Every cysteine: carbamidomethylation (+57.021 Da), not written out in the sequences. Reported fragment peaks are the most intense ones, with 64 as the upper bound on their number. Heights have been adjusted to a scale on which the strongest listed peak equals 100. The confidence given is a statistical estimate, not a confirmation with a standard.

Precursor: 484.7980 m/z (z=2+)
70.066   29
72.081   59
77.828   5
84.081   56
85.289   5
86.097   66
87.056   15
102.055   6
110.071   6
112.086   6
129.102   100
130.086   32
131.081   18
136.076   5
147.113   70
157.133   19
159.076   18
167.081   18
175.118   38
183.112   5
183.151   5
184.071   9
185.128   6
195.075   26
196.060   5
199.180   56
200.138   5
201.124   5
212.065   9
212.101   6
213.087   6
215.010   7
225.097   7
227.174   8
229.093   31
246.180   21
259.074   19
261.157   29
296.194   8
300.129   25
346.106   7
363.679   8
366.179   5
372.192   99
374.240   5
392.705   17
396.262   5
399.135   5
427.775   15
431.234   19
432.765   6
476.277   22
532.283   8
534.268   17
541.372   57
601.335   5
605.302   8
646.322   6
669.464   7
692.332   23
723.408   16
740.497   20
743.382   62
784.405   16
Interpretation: NNAKPVVVK
Estimated confidence: almost certain, 99%
Mods: none
Matched intensity: 45%
Bonds covered: 6 of 8
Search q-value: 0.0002
From protein: MoaB/Mog domain-containing protein (A0A7M7QWC9)
Protein positions: 539-547
Order not shown by the fragments: P5-V7
Marked peaks: 70.066 = Imm-P, 72.081 = Imm-V, 84.081 = Imm-K-NH3, 87.056 = a1, 129.102 = y1-H2O, 130.086 = y1-NH3, 147.113 = y1, 212.065 = b2-NH3, 229.093 = b2, 246.180 = y2, 296.194 = int. PVV, 300.129 = b3, 427.775 = y8++, 476.277 = prec-NH3++, 541.372 = y5, 669.464 = y6, 723.408 = b7, 740.497 = y7

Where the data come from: Species of origin: Nasonia vitripennis. The protease used was trypsin. Acquisition was done on Q Exactive HF.